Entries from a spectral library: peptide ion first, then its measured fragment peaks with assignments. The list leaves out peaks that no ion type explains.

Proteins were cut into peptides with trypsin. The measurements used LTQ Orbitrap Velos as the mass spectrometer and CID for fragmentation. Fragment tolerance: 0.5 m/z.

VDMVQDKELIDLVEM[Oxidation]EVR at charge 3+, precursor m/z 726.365
274.2 (63) y2
403.3 (73) y3
550.4 (181) y4
586.5 (129) b10^2
644.0 (734) b11^2
661.4 (89) y5-H2O
679.3 (869) y5
680.4 (150) y5 M+1
688.4 (89) b6
693.5 (141) y17^3
700.6 (481) b12^2
750.2 (224) b13^2
778.5 (498) y6
779.5 (149) y6 M+1
803.1 (54) y13^2
814.4 (109) b14^2
867.3 (132) y14^2
874.5 (60) y7-NH3
887.9 (96) b15^2
891.5 (134) y7
916.8 (86) y15^2
945.4 (96) b8
952.8 (429) b16^2
982.3 (150) y16^2
1002.3 (1000) b17^2
1006.5 (257) y8
1007.6 (75) y8 M+1
1058.6 (126) b9
1171.6 (89) b10
1172.8 (51) b10 M+1
1286.7 (175) b11
1287.8 (48) b11 M+1
Confidence: 99%

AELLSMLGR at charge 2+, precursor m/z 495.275
175.1 (46) y1
232.1 (140) y2
314.2 (371) b3
345.2 (156) y3
395.3 (223) y7^2
427.3 (372) b4
428.3 (52) b4 M+1
459.3 (181) y4-NH3
460.4 (71) y4-NH3 M+1
476.3 (479) y4
486.1 (626) parent-H2O^2
514.2 (90) b5
563.3 (1000) y5
564.4 (211) y5 M+1
627.3 (40) b6-H2O
645.3 (57) b6
676.4 (467) y6
677.4 (170) y6 M+1
758.3 (159) b7
759.3 (45) b7 M+1
789.5 (605) y7
790.5 (214) y7 M+1
Confidence: 99%

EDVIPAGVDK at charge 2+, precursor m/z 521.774
326.2 (30) b3-H2O
344.2 (44) b3
439.2 (365) b4-H2O
440.3 (19) b4-H2O M+1
457.2 (69) b4
512.5 (116) parent-H2O^2
586.4 (1000) y6
587.4 (81) y6 M+1
699.4 (82) y7
700.6 (11) y7 M+1
798.6 (44) y8
Confidence: 99%

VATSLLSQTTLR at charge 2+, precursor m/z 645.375
389.3 (76) y3
490.1 (165) y4
560.3 (85) y10^2
567.4 (94) b6-H2O
568.5 (34) b6-H2O M+1
585.3 (125) b6
586.2 (46) b6 M+1
601.3 (62) y5-NH3
618.4 (163) y5
619.3 (61) y5 M+1
636.2 (1000) parent-H2O^2
705.3 (375) y6
706.5 (77) y6 M+1
818.5 (316) y7
819.6 (102) y7 M+1
Confidence: 99%

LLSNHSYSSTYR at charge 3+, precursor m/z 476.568
199.1 (56) a2
227.2 (49) b2
408.4 (22) b7^2
526.2 (27) y4
527.4 (10) y4 M+1
592.5 (121) y10-H2O^2 or y10-NH3^2
601.5 (1000) y10^2
613.4 (46) y5
614.5 (11) y5 M+1
658.0 (122) y11^2
Confidence: 99%

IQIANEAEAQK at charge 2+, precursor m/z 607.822
242.1 (291) b2
346.3 (125) y3
355.2 (129) b3
426.3 (82) b4
475.3 (124) y4
476.4 (46) y4 M+1
546.5 (130) y5
547.4 (40) y5 M+1
551.4 (119) y10^2
598.6 (424) parent-H2O^2
669.4 (57) b6
675.4 (71) y6
789.4 (281) y7
790.5 (78) y7 M+1
860.5 (615) y8
861.5 (125) y8 M+1
869.6 (62) b8
973.6 (1000) y9
974.6 (448) y9 M+1
1068.7 (131) b10
1069.6 (79) b10 M+1
Confidence: 99%